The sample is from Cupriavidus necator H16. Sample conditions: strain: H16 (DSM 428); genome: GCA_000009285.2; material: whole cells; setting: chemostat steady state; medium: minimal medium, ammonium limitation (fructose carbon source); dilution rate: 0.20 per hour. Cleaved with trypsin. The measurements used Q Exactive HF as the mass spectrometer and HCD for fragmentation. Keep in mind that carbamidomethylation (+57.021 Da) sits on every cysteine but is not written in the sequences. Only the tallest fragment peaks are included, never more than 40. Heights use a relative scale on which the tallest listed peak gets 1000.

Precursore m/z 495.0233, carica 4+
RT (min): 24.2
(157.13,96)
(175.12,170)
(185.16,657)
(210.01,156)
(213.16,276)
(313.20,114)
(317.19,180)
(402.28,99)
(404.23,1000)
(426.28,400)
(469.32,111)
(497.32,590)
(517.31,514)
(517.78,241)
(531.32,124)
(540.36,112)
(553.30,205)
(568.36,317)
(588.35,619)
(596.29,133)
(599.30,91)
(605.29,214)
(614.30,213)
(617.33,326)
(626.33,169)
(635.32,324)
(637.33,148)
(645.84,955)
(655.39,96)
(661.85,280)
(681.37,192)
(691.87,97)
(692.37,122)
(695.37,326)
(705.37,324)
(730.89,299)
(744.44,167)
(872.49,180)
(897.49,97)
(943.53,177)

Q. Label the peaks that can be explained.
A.
  404.23 y4
  645.84 b14++
  185.16 internal VI-CO
  588.35 y6
  497.32 b5
  517.31 y5
  426.28 b4
  617.33 b13++
  695.37 b15++
  705.37 y15++
  568.36 b6
  730.89 b16++
  661.85 y14++
  213.16 internal VI
  517.78 b11++
  553.30 b12++
  317.19 y3
  872.49 y9
  943.53 y10
  175.12 y1
  626.33 y13++
  744.44 y8
  637.33 b14-NH3++
  313.20 b3
  540.36 a6
  469.32 a5
  897.49 b10
  655.39 b7

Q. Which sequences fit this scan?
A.
#1 RGVIAASAGNHAQGVALSAAR (confidence 0.99)

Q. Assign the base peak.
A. It is y4 at m/z 404.23: the last 4 residues (SAAR), charge 1+.

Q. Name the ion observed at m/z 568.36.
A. mz=568.36; ion=b6; description=the first 6 residues (RGVIAA), charge 1+

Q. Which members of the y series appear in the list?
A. y1, y3, y4, y5, y6, y8, y9, y10, y13, y14 and y15.